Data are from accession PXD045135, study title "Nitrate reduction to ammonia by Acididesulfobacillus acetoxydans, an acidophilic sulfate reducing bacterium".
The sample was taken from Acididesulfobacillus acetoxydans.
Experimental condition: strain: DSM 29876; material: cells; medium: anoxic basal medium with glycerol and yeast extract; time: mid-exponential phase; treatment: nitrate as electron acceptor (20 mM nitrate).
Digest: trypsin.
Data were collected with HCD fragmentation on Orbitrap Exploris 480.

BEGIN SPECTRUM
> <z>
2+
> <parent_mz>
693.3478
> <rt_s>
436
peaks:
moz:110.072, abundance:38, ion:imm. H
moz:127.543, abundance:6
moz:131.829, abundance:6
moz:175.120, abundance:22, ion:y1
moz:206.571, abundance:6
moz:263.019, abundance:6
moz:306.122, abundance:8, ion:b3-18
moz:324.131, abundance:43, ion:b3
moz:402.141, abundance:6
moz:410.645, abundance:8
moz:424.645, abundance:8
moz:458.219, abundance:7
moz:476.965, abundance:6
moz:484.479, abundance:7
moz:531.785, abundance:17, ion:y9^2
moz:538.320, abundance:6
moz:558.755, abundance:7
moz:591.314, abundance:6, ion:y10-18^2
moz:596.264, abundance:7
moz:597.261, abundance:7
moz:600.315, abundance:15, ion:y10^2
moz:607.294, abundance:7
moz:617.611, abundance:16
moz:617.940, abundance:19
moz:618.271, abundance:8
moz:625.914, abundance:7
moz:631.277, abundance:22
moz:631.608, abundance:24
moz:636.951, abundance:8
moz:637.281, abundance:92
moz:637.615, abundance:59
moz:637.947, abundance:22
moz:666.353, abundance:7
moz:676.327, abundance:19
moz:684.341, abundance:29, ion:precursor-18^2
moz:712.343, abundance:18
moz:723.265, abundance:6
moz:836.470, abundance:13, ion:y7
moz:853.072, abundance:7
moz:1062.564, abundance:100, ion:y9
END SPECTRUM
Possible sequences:
* EGHPEVAEAYKR: 0.90
Molecular formula: C60H92N18O20 | Theoretical neutral mass: 1384.6735 Da | Precursor mass error: +5.4 ppm | Backbone bonds with an ion: 4 of 11 | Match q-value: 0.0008 | Protein match: Ferritin- like diiron domain protein (DEACI_0288, A0A8S0WDX7) | Measured neutral mass: 1384.681 Da